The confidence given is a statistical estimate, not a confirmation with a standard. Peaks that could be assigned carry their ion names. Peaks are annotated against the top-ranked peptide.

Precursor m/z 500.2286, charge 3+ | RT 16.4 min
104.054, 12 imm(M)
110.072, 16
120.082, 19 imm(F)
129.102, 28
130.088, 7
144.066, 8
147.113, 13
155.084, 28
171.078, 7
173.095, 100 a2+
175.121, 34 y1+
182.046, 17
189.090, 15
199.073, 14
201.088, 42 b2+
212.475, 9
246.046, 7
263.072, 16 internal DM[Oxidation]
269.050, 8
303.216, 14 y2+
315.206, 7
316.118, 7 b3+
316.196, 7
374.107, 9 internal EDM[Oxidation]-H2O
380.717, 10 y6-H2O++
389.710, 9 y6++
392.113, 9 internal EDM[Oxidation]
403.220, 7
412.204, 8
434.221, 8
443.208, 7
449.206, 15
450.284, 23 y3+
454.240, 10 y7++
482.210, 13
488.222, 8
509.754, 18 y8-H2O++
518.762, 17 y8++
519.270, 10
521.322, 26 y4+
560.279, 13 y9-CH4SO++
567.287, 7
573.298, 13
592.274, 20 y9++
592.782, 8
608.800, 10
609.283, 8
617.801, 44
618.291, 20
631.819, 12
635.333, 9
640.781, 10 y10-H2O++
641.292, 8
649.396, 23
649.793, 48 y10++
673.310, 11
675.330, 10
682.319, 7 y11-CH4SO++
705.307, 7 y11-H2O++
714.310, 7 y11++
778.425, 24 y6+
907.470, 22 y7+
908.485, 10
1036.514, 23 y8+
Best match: AEDM[Oxidation]EEEQAFKR (prob. 99%)
Molecular formula: C61H95N17O25S | Calculated monoisotopic mass: 1497.6406 Da | Precursor mass error: +15.6 ppm | Bonds covered: 10 of 11 | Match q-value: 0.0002 | Protein: Heterogeneous nuclear ribonucleoprotein K (HNRNPK, P61978) | Residues: 24-35 | Taxon: Homo sapiens | Precursor neutral mass: 1497.664 Da | Cleavage: one end was not made by the enzyme | Order taken from the database: E7-Q8

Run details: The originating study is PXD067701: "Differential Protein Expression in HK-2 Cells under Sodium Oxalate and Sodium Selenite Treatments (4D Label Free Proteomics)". Organism: Homo sapiens. Conditions of this sample: strain: HK-2; material: cells. Proteolysis: trypsin. Instrument: Q Exactive (fragmentation by HCD).